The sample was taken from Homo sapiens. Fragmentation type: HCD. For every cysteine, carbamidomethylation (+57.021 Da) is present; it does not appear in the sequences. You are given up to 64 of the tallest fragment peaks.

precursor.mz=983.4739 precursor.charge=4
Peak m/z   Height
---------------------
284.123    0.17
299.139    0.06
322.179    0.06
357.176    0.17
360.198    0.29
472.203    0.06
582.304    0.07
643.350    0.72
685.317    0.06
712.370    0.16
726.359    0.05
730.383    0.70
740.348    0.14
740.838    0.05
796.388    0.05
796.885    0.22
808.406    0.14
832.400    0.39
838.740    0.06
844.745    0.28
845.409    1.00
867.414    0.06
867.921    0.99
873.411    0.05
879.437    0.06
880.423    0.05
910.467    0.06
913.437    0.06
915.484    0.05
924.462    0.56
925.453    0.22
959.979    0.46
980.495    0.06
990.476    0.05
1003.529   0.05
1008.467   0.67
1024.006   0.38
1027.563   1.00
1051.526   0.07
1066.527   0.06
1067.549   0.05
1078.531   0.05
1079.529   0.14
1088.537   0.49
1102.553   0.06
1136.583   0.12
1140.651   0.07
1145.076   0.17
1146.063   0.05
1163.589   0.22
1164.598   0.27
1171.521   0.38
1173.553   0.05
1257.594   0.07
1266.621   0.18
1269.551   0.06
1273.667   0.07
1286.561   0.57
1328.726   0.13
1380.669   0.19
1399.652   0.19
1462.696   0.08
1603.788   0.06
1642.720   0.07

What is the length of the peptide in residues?
It contains 35 residues.

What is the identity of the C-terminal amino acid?
The residue is arginine (R).

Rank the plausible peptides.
{"ESDLAAHQDRVEQIAAIAQELNELDYYDSPSVNAR": "confident, 99%"}

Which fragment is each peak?
y8 at 845.41, b16²⁺ at 867.92, y6 at 643.35, y7 at 730.38, y9 at 1008.47, y11 at 1286.56, b17²⁺ at 924.46, b20²⁺ at 1088.54, b18²⁺ at 959.98, b15²⁺ at 832.40, b19²⁺ at 1024.01, y10 at 1171.52, y3 at 360.20, b23³⁺ at 844.75, b14²⁺ at 796.89, b25²⁺ at 1380.67, y12 at 1399.65, b23²⁺ at 1266.62, b21²⁺ at 1145.08, y7-NH3²⁺ at 357.18, y7-H2O at 712.37, b13²⁺ at 740.35, b20-H2O²⁺ at 1079.53, y14 at 1642.72, b23-H2O²⁺ at 1257.59, internal-NELD at 472.20, y6²⁺ at 322.18, y11-NH3 at 1269.55, y9-H2O at 990.48

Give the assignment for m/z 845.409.
It is y8 at m/z 845.409: the last 8 residues (DSPSVNAR), charge 1+.

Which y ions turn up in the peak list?
y3, y6, y7, y8, y9, y10, y11, y12 and y14.

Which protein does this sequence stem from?
Alpha-actinin-1 (ACTN1, P12814), residues 441 to 475.

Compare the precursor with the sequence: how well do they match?
Theoretical m/z = 983.4740, thus error = -0.1 ppm.